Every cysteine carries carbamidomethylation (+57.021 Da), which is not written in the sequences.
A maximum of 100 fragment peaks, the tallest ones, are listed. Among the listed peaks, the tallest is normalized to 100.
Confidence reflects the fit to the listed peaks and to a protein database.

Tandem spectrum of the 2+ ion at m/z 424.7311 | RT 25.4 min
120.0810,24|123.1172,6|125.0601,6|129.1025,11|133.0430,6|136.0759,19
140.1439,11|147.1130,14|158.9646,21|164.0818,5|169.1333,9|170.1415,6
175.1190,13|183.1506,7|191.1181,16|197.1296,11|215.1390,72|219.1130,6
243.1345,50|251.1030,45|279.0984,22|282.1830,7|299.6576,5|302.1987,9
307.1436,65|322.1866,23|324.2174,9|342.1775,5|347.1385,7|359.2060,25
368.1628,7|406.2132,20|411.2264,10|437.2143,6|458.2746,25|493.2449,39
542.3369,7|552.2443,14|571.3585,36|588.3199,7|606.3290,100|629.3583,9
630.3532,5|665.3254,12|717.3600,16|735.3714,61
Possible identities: {"IELSVCK": 0.99}
Theoretical neutral mass: 847.4473 Da
Error: +0.4 ppm
Intensity explained: 52%
Bond coverage: 6 of 6
Observed mass: 847.448 Da
Order not shown by the fragments: none
Peaks accounted for: y1+ +K at 147.1130; y2+ +C at 307.1436; y3+ +V at 406.2132; y4+ +S at 493.2449; y5+ +L at 606.3290; y6+ +E at 735.3714; b2+ +IE at 243.1345; y1-H2O+ at 129.1025; y5-H2O+ at 588.3199; y6-H2O+ at 717.3600; a2+ at 215.1390; int(SVC) at 347.1385; imm C(cam) at 133.0430

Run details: Digestion was done with trypsin. Note that the data were acquired on LTQ Orbitrap Elite with HCD fragmentation.